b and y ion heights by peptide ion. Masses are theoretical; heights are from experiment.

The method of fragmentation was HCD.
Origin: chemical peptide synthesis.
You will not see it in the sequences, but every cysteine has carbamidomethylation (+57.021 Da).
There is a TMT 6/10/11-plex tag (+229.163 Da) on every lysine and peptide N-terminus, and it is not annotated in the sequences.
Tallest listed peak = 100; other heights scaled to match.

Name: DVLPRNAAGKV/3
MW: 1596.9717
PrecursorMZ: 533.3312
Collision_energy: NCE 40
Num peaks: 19
345.197 44 b1
405.755 26 b5++
444.266 53 b2
462.777 9 b6++
475.344 7 y2
498.295 3 b7++
521.322 18 y8++
532.366 49 y3
557.350 100 b3
562.325 3 b9++
577.864 17 y9++
603.403 36 y4
627.398 62 y10++
654.402 4 b4
674.440 18 y5
788.483 18 y6
810.503 2 b5
1041.637 1 y8
1123.642 3 b9

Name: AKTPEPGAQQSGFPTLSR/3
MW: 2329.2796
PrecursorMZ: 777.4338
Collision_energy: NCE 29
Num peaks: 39
175.119 3 y1
262.151 1 y2
287.171 1 y5++
301.207 1 b1
329.736 1 b2++
375.235 1 y3
380.260 5 b3++
476.283 1 y4
493.308 24 b5++
541.834 3 b6++
570.345 6 b7++
573.336 8 y5
605.863 7 b8++
658.465 2 b2
669.893 8 b9++
673.347 6 y13++
720.404 2 y6
733.922 5 b10++
759.513 3 b3
777.425 100 y7
786.394 1 y15++
805.949 4 b12++
864.457 10 y8
879.483 4 b13++
978.533 1 b15++
985.608 9 b5
992.516 7 y9
1015.547 1 y17++
1078.591 2 b17++
1120.575 5 y10
1139.682 1 b7
1191.612 2 y11
1210.720 2 b8
1248.633 3 y12
1338.778 1 b9
1345.686 12 y13
1474.729 1 y14
1571.781 3 y15
1672.829 1 y16

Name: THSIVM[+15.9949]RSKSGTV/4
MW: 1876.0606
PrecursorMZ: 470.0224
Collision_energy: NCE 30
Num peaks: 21
110.071 7 immonium H
118.086 7 y1
219.134 3 y2
234.642 43 b2++
278.158 48 b3++
331.218 9 b1
334.700 18 b4++
384.234 2 b5++
403.899 3 y9+++
441.594 2 y10+++
457.752 3 b6++
468.277 43 b2
482.293 3 y7++
553.652 6 b11+++
555.309 27 b3
555.811 31 y8++
587.334 16 b12+++
605.345 100 y9++
661.887 37 y10++
668.393 3 b4
705.403 29 y11++

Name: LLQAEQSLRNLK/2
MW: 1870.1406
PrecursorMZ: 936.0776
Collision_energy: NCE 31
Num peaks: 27
343.254 100 b1
376.276 80 y1
456.338 65 b2
489.360 18 y2
544.343 35 y7++
584.397 63 b3
603.403 29 y3
634.880 20 b9++
655.434 28 b4
691.901 19 b10++
708.412 14 y10++
748.443 39 b11++
759.504 20 y4
764.954 40 y11++
784.477 55 b5
872.588 10 y5
912.535 30 b6
999.567 15 b7
1087.678 53 y7
1112.651 10 b8
1216.721 37 y8
1268.752 15 b9
1287.758 58 y9
1382.795 13 b10
1415.817 46 y10
1495.879 28 b11
1528.901 69 y11

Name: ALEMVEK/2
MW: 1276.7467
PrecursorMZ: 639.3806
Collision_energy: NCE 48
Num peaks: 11
301.207 100 b1
376.276 47 y1
414.291 43 b2
505.318 18 y2
543.334 88 b3
604.387 9 y3
674.374 26 b4
735.427 5 y4
773.443 5 b5
864.470 3 y5
902.485 2 b6

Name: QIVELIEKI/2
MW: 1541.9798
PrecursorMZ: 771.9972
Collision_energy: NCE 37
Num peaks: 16
358.229 100 b1
471.313 66 b2
487.310 3 y6++
489.360 41 y2
570.381 37 b3
618.402 37 y3
699.424 62 b4
706.450 33 b8++
731.486 29 y4
812.508 46 b5
844.570 26 y5
925.592 27 b6
973.613 29 y6
1054.635 23 b7
1072.682 37 y7
1185.766 23 y8

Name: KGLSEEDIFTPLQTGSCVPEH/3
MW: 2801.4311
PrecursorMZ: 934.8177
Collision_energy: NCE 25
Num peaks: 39
156.077 13 y1
285.119 1 y2
379.270 1 b3++
382.172 64 y3
481.241 4 y4
487.308 4 b5++
507.719 1 y9++
551.829 4 b6++
609.343 39 b7++
612.788 23 y11++
641.271 2 y5
663.311 9 y12++
665.885 35 b8++
728.303 3 y6
736.846 2 y13++
739.419 47 b9++
785.325 9 y7
789.943 100 b10++
838.469 3 b11++
886.372 11 y8
895.011 14 b12++
959.040 20 b13++
1009.564 12 b14++
1014.431 6 y9
1038.075 5 b15++
1081.591 4 b16++
1127.515 3 y10
1161.606 15 b17++
1211.140 73 b18++
1217.678 4 b7
1224.568 52 y11
1324.188 14 b20++
1325.615 14 y12
1330.762 5 b8
1472.684 9 y13
1477.830 7 b9
1578.878 10 b10
1585.768 5 y14
1700.795 1 y15

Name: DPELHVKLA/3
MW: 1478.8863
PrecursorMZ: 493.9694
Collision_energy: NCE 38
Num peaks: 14
345.197 67 b1
398.766 14 y5++
411.221 45 b5++
442.250 11 b2
455.308 3 y6++
460.756 6 b6++
560.397 66 y3
568.355 4 y8++
571.292 100 b3
659.465 42 y4
684.377 98 b4
796.524 6 y5
821.435 5 b5
920.504 1 b6

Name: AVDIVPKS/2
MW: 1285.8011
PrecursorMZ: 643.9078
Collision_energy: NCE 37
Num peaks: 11
301.207 28 b1
400.276 17 b2
515.303 65 b3
560.361 100 y3
591.387 11 b7++
628.387 40 b4
659.429 18 y4
727.455 51 b5
772.513 13 y5
887.540 11 y6
986.608 9 y7

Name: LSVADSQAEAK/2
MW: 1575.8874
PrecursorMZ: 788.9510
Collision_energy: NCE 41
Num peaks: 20
343.254 75 b1
376.276 63 y1
430.286 99 b2
447.313 75 y2
529.355 47 b3
576.355 34 y3
600.392 31 b4
647.393 38 y4
715.419 100 b5
775.451 11 y5
802.451 22 b6
862.483 58 y6
930.509 29 b7
977.510 19 y7
1001.547 19 b8
1048.547 27 y8
1130.589 24 b9
1147.616 9 y9
1201.626 9 b10
1234.648 22 y10

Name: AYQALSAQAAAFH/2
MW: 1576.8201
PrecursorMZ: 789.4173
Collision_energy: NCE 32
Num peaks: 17
156.077 100 y1
301.207 4 b1
303.145 23 y2
374.182 6 y3
445.219 3 y4
464.271 4 b2
516.257 3 y5
592.329 6 b3
663.366 14 b4
776.450 14 b5
863.482 8 b6
934.520 8 b7
1062.578 8 b8
1133.615 8 b9
1204.652 9 b10
1275.689 12 b11
1422.758 11 b12

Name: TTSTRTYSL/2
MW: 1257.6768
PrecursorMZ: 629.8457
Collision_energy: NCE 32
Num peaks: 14
132.102 20 y1
219.134 89 y2
331.218 64 b1
382.197 12 y3
388.727 100 b5++
432.266 19 b2
439.251 50 b6++
519.298 38 b3
520.782 57 b7++
564.298 94 b8++
620.345 35 b4
639.346 17 y5
827.426 17 y7
928.473 54 y8

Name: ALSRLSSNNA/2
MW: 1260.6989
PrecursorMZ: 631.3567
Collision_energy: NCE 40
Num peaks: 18
204.098 29 y2
301.207 100 b1
318.141 6 y3
385.758 10 b5++
405.173 4 y4
414.291 88 b2
429.274 12 b6++
472.790 12 b7++
501.323 47 b3
529.811 59 b8++
586.833 63 b9++
605.289 6 y6
657.424 6 b4
761.390 8 y7
848.422 24 y8
857.541 4 b6
961.506 45 y9
1058.616 10 b8